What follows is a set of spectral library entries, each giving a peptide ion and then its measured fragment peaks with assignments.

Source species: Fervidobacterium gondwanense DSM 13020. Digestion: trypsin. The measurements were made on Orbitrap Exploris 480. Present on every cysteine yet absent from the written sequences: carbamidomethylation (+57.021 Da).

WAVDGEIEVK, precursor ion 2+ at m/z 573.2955
120.082, 0.112
125.621, 0.102
129.102, 0.293 [y1-H2O]
130.065, 0.393
136.076, 0.108
147.113, 0.295 [y1]
149.306, 0.113
158.097, 0.314
159.076, 0.227
159.092, 0.890 [imm W]
169.134, 0.179
170.060, 0.264
185.107, 0.142
187.071, 0.181
197.128, 0.210
213.103, 0.330
226.536, 0.743
226.568, 1.000
227.102, 0.135
230.129, 0.408 [a2]
241.098, 0.184
246.181, 0.746 [y2]
258.124, 0.516 [b2]
326.171, 0.479
327.175, 0.642
334.286, 0.118
357.209, 0.171 [y3-H2O]
375.219, 0.146 [y3]
398.250, 0.192
426.243, 0.409
442.143, 0.099
472.276, 0.161
473.280, 0.872
509.949, 0.111
554.340, 0.294
643.288, 0.139
674.371, 0.183 [y6]
789.404, 0.302 [y7]
888.469, 0.317 [y8]
959.507, 0.225 [y9]
960.529, 0.213
Match probability: 0.99

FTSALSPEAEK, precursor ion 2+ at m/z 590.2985
120.081, 0.650 [imm F]
128.704, 0.075
176.107, 0.428
221.128, 0.449 [a2]
226.552, 1.000
231.114, 0.157 [b2-H2O]
249.124, 0.200 [b2]
254.153, 0.076
300.137, 0.083
318.145, 0.103 [b3-H2O]
331.949, 0.076
427.193, 0.086
573.287, 0.385 [y5]
660.323, 0.354 [y6]
773.396, 0.145 [y7]
844.442, 0.221 [y8]
923.441, 0.079
931.478, 0.518 [y9]
Match probability: 0.99